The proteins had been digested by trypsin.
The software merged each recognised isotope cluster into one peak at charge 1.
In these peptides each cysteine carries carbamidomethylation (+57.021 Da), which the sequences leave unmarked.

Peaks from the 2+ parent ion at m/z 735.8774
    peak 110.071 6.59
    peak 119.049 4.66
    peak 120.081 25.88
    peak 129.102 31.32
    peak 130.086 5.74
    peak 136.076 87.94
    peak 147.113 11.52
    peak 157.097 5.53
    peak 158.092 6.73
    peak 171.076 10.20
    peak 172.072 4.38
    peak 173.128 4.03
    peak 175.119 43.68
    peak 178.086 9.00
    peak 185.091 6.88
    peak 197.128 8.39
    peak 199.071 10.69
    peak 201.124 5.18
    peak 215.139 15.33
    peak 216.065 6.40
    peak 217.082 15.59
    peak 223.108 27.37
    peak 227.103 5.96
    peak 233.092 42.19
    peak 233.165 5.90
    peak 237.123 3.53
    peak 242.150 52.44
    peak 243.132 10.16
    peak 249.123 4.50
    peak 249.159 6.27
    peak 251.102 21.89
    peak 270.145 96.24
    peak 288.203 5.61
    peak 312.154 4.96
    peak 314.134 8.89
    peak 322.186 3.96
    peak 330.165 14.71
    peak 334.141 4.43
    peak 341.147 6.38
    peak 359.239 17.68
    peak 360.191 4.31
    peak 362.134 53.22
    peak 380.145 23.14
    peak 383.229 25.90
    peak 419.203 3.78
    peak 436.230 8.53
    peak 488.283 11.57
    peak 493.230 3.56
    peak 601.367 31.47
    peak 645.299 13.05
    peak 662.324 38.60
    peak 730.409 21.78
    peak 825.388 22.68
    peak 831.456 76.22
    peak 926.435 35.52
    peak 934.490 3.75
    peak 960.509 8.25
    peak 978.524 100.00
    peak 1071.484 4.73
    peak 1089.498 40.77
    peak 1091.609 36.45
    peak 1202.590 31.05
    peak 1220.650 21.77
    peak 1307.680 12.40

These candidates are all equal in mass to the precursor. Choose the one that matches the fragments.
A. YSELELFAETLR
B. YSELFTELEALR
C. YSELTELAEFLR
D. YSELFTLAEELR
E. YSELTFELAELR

Answer: B

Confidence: 0.99
Fragment ions: 978.524 y8; 136.076 imm. Y; 831.456 y7; 362.134 b3-H2O; 175.119 y1; 233.092 b2-H2O; 1091.609 y9; 601.367 y5; 223.108 a2; 120.081 imm. F; 380.145 b3; 251.102 b2; 730.409 y6; 1220.650 y10; 359.239 y3; 217.082 int. SE; 215.139 int. EL-CO; 330.165 int. SEL; 1307.680 y11; 488.283 y4; 199.071 int. SE-H2O; 243.132 int. EL; 960.509 y8-H2O; 158.092 y1-NH3; 288.203 y2; 312.154 int. SEL-H2O; 249.123 int. FT; 493.230 b4